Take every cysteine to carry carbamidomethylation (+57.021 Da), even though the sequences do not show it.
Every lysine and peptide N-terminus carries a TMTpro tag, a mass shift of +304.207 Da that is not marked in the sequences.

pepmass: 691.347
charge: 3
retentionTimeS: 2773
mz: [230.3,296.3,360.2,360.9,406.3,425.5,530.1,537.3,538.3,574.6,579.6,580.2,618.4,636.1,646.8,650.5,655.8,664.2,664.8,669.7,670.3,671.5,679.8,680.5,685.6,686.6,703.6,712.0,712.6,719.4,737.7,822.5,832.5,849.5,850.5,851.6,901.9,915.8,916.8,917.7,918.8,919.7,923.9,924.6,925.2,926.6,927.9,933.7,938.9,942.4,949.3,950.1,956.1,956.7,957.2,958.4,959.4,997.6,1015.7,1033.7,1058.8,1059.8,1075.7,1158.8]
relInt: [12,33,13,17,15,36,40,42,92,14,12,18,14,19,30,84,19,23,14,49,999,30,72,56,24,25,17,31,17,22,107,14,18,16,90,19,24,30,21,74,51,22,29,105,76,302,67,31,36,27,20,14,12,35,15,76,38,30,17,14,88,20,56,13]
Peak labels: {"y6^2": 425.5, "y8 +PE": 1075.7, "y8^2": 538.3, "y11^2 +SLM(+15.99)": 712.0, "b3 +TED": 650.5, "b4 +S": 737.7, "b5 +L": 850.5, "b6 +M(+15.99)": 997.6, "y8-17": 1058.8, "b5 isotope": 851.6, "y8-17 isotope": 1059.8}
Peptide: TEDSLM(+15.99)PEEEFLRR (0.99)
Modified residues: oxidation on M6
Formula: C82[13C]7H143N21[15N]2O31S
Explained intensity: 19%
Protein: Splicing factor 3A subunit 1 (Sf3a1, Q8K4Z5)
Position in protein: 685-698
Observed mass: 2071.019 Da
Order taken from the database: T1-D3, P7-E8, E9-R14

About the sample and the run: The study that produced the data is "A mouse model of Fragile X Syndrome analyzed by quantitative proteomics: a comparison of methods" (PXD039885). The sample analysed here came from Mus musculus. Recorded for this sample: material: cerebellum; tmt mix: wild type and Fmr1 knockout. Digestion protease: trypsin. Acquired on Orbitrap Eclipse with HCD. MS2 resolution: low (0.5 m/z tolerance).